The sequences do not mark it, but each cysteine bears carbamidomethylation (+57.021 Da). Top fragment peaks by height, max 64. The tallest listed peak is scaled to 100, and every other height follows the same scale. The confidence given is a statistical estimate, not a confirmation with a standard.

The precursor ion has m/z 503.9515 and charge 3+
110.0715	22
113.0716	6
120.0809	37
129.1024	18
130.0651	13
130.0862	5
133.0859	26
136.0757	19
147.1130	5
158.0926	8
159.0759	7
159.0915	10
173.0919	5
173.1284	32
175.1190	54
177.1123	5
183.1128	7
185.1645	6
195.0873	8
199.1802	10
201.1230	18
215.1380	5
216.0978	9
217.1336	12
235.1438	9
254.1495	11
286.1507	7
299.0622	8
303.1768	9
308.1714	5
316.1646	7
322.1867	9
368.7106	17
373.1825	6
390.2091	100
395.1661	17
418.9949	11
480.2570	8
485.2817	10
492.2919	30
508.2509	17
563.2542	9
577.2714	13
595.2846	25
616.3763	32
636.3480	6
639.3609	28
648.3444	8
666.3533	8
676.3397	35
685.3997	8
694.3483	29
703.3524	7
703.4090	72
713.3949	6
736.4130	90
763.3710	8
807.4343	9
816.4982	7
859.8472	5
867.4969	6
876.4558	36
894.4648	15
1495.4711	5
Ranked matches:
* AEGHLSVLSLLSQR: 99%
Modifications: none; Formula: C65H112N20O21; Backbone bonds with an ion: 9 of 13; Source protein: Solute carrier family 2, facilitated glucose transporter member 5 (slc2a1a, A0A8P4GD16); Protein's organism: Dicentrarchus labrax; Stretches of unproven order: A1-H4
Matched peaks: H immonium = 110.0715, y1-NH3 = 158.0926, a2 = 173.0919, int(LS-CO) = 173.1284, y1 = 175.1190, int(LS-H2O) = 183.1128, int(GH) = 195.0873, int(LS) = 201.1230, int(SQ) = 216.0978, y2-NH3 = 286.1507, y2 = 303.1768, int(GHL) = 308.1714, y3-NH3 = 373.1825, y3 = 390.2091, b4 = 395.1661, a5 = 480.2570, y4-H2O = 485.2817, b5 = 508.2509, b6-H2O = 577.2714, b6 = 595.2846, y5 = 616.3763, a7 = 666.3533, b7-H2O = 676.3397, y6-H2O = 685.3997, b7 = 694.3483, y6 = 703.4090, b8 = 807.4343, y7 = 816.4982, b9-H2O = 876.4558, b9 = 894.4648

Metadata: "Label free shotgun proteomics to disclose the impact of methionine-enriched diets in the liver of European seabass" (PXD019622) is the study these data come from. The sample material stems from Dicentrarchus labrax. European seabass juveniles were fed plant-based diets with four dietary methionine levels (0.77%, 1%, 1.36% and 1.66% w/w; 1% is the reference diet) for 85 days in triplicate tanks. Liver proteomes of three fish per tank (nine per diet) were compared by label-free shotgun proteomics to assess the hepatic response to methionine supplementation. Liver protein extracted in urea/thiourea/CHAPS, 2-D cleanup, SP3 preparation, Trypsin/LysC digestion; nanoLC on 50 cm C18 EASY-Spray column coupled to Q Exactive, positive DDA top-10 HCD; TOP3 precursor-intensity label-free quantification. Experimental condition: material: liver; time: 85 days of feeding. The peptides result from digestion with trypsin. The instrument used was Q Exactive.